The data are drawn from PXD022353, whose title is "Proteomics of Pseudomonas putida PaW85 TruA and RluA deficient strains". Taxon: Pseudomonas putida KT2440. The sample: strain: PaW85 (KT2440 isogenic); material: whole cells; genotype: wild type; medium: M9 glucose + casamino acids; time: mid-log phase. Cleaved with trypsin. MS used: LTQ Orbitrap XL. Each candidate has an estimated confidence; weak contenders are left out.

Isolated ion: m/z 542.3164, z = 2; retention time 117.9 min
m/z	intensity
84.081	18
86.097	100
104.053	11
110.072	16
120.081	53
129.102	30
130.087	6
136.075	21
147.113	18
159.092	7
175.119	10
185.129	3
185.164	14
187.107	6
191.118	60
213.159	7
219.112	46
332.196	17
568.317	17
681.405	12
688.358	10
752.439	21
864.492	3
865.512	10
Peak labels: 147.113 is y1 +K; 568.317 is y5; 681.405 is y6 +L; 752.439 is y7 +A; 865.512 is y8 +L; 219.112 is b2 +AF; 332.196 is b3 +L; 129.102 is y1-H2O; 130.087 is y1-NH3; 191.118 is a2; 185.129 is int. LA; 84.081 is Imm-K-NH3; 86.097 is Imm-L/I; 110.072 is Imm-H; 120.081 is Imm-F
ID: AFLALGINHK, probability 0.99
Chemical formula: C51H82N14O12
Precursor mass error: -5.0 ppm
Matched intensity: 83%
Bond coverage: 5 of 9
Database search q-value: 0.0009
From protein: Glutamyl-tRNA reductase (hemA, Q88PW6)
Protein positions: 2-11
Organism: Pseudomonas putida
Order not shown by the fragments: A1-F2, G6-H9